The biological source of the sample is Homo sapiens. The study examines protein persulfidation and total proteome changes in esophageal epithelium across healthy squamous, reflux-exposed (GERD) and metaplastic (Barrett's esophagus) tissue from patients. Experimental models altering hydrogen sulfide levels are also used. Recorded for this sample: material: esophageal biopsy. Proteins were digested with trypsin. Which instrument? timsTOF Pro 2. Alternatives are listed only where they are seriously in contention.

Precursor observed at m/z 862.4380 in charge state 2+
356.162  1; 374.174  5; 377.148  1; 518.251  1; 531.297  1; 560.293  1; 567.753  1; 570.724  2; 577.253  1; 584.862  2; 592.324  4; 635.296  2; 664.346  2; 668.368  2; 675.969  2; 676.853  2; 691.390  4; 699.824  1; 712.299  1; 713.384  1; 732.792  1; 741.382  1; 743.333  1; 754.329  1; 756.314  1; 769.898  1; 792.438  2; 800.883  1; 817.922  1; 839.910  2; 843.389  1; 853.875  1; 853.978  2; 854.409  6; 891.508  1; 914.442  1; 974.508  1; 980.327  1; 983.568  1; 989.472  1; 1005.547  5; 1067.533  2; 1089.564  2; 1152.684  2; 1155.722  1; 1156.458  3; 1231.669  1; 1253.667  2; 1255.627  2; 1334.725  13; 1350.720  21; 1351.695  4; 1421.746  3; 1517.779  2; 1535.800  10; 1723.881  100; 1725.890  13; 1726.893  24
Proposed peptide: STGGAPTFNVTVTKTDK (99%)
Modified residues: none
Chemical formula: C74H122N20O27
Calculated monoisotopic mass: 1722.8788 Da
Error: -10.1 ppm
From protein: Profilin-1 (PFN1, P07737)
Species: Homo sapiens
What each peak is:
356.162  1 (b5-H2O); 374.174  5 (?); 377.148  1 (?); 518.251  1 (?); 531.297  1 (?); 560.293  1 (?); 567.753  1 (?); 570.724  2 (?); 577.253  1 (?); 584.862  2 (?); 592.324  4 (y5); 635.296  2 (?); 664.346  2 (?); 668.368  2 (?); 675.969  2 (?); 676.853  2 (?); 691.390  4 (y6); 699.824  1 (?); 712.299  1 (?); 713.384  1 (?); 732.792  1 (?); 741.382  1 (?); 743.333  1 (?); 754.329  1 (?); 756.314  1 (?); 769.898  1 (?); 792.438  2 (y7); 800.883  1 (?); 817.922  1 (?); 839.910  2 (?); 843.389  1 (?); 853.875  1 (?); 853.978  2 (?); 854.409  6 (?); 891.508  1 (y8); 914.442  1 (b10-H2O); 974.508  1 (?); 980.327  1 (?); 983.568  1 (?); 989.472  1 (?); 1005.547  5 (y9); 1067.533  2 (?); 1089.564  2 (?); 1152.684  2 (?); 1155.722  1 (?); 1156.458  3 (?); 1231.669  1 (?); 1253.667  2 (y11); 1255.627  2 (?); 1334.725  13 (?); 1350.720  21 (y12); 1351.695  4 (?); 1421.746  3 (y13); 1517.779  2 (y15-H2O); 1535.800  10 (y15); 1723.881  100 (p); 1725.890  13 (?); 1726.893  24 (?)